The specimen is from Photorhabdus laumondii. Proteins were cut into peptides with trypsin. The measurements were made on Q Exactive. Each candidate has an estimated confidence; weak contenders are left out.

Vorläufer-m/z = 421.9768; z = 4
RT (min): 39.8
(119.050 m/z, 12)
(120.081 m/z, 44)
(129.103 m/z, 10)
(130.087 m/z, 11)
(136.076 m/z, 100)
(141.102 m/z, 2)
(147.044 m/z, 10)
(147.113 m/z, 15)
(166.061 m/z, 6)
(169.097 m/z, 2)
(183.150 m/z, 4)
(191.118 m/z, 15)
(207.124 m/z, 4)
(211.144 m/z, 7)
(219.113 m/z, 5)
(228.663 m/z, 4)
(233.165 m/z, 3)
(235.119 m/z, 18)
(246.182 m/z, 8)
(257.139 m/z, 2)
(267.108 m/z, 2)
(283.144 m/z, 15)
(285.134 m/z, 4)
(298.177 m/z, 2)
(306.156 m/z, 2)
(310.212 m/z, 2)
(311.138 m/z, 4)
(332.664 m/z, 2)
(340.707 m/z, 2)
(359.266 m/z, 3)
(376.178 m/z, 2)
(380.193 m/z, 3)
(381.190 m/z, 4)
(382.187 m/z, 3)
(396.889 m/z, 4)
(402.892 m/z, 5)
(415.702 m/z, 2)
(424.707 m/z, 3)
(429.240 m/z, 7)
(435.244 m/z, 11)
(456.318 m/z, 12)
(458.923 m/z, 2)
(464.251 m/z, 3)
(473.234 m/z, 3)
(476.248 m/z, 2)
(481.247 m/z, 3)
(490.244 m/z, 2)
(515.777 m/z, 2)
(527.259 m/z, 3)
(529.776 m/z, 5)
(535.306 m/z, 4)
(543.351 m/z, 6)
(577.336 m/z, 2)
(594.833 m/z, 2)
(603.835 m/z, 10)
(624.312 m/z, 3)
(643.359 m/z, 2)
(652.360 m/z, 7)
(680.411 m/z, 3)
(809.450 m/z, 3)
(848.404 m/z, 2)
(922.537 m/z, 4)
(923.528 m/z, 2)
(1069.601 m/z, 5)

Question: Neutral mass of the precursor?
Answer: It is 1683.878 Da, since (m/z − 1.00728) × 4 gives that value.

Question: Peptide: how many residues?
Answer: Its length is 14 residues.

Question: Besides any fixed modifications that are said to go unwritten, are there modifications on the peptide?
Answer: No reportable modification.

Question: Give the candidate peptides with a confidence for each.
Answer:
1. YFAPHFIEHSPLVK, 99%

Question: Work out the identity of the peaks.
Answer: 147.113 -> y1, 246.182 -> y2, 359.266 -> y3, 456.318 -> y4, 228.663 -> y4 2+, 543.351 -> y5, 680.411 -> y6, 340.707 -> y6 2+, 809.450 -> y7, 922.537 -> y8, 1069.601 -> y9, 535.306 -> y9 2+, 603.835 -> y10 2+, 402.892 -> y10 3+, 652.360 -> y11 2+, 435.244 -> y11 3+, 458.923 -> y12 3+, 311.138 -> b2, 129.103 -> y1-H2O, 130.087 -> y1-NH3, 594.833 -> y10-H2O 2+, 643.359 -> y11-H2O 2+, 283.144 -> a2, 141.102 -> internal AP-CO, 169.097 -> internal AP, 183.150 -> internal PL-CO, 191.118 -> internal FA-CO, 207.124 -> internal PH-CO, 211.144 -> internal PL, 219.113 -> internal FA, 235.119 -> internal PH, 257.139 -> internal HF-CO, 267.108 -> internal EH, 285.134 -> internal HF, 298.177 -> internal SPL, 306.156 -> internal APH, 310.212 -> internal PLV, 380.193 -> internal IEH, 382.187 -> internal PHF, 527.259 -> internal HFIE, 624.312 -> internal PHFIE, 120.081 -> immonium F, 136.076 -> immonium Y, 923.528 -> y8 isotope

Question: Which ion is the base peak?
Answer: m/z 136.076: immonium Y, the immonium ion of tyrosine.

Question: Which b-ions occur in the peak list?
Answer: b2.

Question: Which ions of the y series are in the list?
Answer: y1, y2, y3, y4, y5, y6, y7, y8, y9, y10, y11 and y12.

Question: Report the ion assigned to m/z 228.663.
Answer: m/z 228.663 corresponds to y4 2+, i.e. the last 4 residues (PLVK), charge 2+.